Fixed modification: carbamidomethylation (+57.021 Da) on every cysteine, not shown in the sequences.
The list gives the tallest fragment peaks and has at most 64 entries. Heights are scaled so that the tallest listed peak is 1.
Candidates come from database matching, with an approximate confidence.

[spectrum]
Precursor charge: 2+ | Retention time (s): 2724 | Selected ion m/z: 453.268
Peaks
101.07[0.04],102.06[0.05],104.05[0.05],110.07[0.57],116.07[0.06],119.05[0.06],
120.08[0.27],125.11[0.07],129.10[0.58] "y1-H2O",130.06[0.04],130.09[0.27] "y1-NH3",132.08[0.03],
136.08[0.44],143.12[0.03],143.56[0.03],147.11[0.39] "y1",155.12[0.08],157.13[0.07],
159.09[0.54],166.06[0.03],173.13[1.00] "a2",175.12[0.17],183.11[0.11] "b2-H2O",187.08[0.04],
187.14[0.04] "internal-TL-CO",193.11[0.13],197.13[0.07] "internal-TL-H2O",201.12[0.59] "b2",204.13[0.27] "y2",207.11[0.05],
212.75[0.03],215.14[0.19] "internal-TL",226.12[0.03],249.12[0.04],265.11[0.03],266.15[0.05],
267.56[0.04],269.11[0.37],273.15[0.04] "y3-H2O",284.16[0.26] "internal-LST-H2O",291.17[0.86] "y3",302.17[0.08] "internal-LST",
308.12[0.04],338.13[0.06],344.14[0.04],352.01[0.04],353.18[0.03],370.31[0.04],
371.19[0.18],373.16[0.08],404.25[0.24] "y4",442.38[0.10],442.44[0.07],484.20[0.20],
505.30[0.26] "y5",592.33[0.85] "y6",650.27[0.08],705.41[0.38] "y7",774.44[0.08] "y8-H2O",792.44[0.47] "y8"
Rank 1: LSLSTLSGK
Match probability: 0.99
PTMs: none; Formula: C39H72N10O14; Bond coverage: 8 of 8; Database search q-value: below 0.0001; From protein: Phosphatidylglycerol lysyltransferase C-terminal domain-containing protein (HMPREF9195_00824, A0AA87NST9); Position in protein: 129-137

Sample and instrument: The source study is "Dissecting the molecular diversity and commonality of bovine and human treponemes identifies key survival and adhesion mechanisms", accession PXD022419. Sample conditions: material: cell pellet. Digest: trypsin. The instrument was Q Exactive.